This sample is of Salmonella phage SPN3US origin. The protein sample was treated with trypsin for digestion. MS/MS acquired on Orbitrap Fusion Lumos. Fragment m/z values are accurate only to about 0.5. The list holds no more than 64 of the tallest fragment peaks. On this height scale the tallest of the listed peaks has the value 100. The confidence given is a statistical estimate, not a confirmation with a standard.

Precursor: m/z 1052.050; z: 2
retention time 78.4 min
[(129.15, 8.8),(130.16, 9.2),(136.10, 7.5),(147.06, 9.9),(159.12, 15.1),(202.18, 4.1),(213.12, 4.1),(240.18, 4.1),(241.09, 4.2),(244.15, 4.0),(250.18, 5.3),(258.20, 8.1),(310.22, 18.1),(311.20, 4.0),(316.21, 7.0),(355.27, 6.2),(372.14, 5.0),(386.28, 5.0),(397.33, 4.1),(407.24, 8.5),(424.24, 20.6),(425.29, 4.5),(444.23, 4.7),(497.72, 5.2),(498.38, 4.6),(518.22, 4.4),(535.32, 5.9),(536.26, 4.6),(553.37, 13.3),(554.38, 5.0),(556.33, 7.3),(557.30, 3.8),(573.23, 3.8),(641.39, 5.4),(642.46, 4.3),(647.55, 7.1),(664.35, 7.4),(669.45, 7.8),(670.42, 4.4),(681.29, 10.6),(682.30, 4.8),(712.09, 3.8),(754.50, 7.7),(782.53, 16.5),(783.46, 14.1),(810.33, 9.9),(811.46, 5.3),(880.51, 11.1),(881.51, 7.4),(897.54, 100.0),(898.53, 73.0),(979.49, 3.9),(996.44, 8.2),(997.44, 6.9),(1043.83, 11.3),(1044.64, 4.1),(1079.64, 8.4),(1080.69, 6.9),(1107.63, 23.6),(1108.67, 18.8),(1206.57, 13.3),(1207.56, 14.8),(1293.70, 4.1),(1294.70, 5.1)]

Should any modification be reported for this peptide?
No, none to report.

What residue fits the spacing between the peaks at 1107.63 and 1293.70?
The spacing comes out at 186.07. That corresponds to tryptophan (W), residue mass 186.08.

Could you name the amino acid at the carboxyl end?
Lysine (K)

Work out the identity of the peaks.
y1+ at 147.06; y2+ at 310.22; y3+ at 424.24; y4+ at 553.37; y5+ at 681.29; y6+ at 810.33; y7+ at 996.44; y9+ at 1206.57; b2+ at 258.20; b3+ at 386.28; b5+ at 556.33; b6+ at 669.45; b7+ at 782.53; b8+ at 897.54; b10+ at 1107.63; b11+ at 1293.70; y1-NH3+ at 130.16; y3-NH3+ at 407.24; y4-H2O+ at 535.32; y5-NH3+ at 664.35; b2-H2O+ at 240.18; b2-NH3+ at 241.09; b8-NH3+ at 880.51; a6+ at 641.39; a7+ at 754.50; a10+ at 1079.64; a1+ or y1-H2O+ at 129.15; prec-NH3++ at 1043.83; immonium Y at 136.10; immonium W at 159.12; y4+ M+1 at 554.38; b6+ M+1 at 670.42; y5+ M+1 at 682.30; y6+ M+1 at 811.46; b8-NH3+ M+1 at 881.51; b8+ M+1 at 898.53; b10+ M+1 at 1108.67

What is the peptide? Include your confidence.
RTQGLLLDPIWEQENYK (99%)

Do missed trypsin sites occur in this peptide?
1 left uncut: after R1.

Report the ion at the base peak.
m/z 897.54, ion b8+, the first 8 residues (RTQGLLLD), charge 1+.